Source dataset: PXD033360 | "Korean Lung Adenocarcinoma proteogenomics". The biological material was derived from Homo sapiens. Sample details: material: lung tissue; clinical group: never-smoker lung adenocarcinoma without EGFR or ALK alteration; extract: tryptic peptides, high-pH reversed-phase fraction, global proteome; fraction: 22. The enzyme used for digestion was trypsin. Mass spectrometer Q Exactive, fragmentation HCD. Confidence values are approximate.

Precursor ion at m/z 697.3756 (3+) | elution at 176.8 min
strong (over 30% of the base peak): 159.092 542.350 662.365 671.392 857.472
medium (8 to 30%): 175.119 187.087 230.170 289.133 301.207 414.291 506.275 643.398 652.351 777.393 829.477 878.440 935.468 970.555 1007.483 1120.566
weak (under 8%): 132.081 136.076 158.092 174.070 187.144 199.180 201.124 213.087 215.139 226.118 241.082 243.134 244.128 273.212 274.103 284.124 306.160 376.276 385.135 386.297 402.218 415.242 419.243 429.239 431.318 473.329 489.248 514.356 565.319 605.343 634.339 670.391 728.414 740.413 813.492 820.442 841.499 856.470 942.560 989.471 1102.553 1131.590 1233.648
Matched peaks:
- 175.119: y1 +R
- 306.160: y2 +M
- 419.243: y3 +L
- 506.275: y4 +S
- 605.343: y5 +V
- 662.365: y6 +G
- 777.393: y7 +D
- 878.440: y8 +T
- 1007.483: y9 +E
- 1120.566: y10 +L
- 1233.648: y11 +I
- 301.207: b1 +[TMT6plex]-A
- 414.291: b2 +L
- 542.350: b3 +Q
- 671.392: b4 +E
- 857.472: b5 +W
- 970.555: b6 +I
- 158.092: y1-17
- 289.133: y2-17
- 402.218: y3-17
- 489.248: y4-17
- 989.471: y9-18
- 1102.553: y10-18
- 273.212: a1
- 386.297: a2
- 514.356: a3
- 643.398: a4
- 829.477: a5
- 942.560: a6
- 201.124: internal SL
- 215.139: internal LE-28
- 226.118: internal GVS-18
- 243.134: internal LE
- 244.128: internal GVS
- 274.103: internal TDG
- 159.092: W immonium
- 230.170: intact tag
Suggested sequence: [TMT6plex]-ALQEWILETDGVSLMR
Match confidence: 0.99
Close rivals: nothing close
Matched intensity: 83%
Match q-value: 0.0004
Protein match: DNA-directed RNA polymerase II subunit RPB1 (POLR2A, P24928)
Organism: Homo sapiens
Precursor neutral mass: 2089.105 Da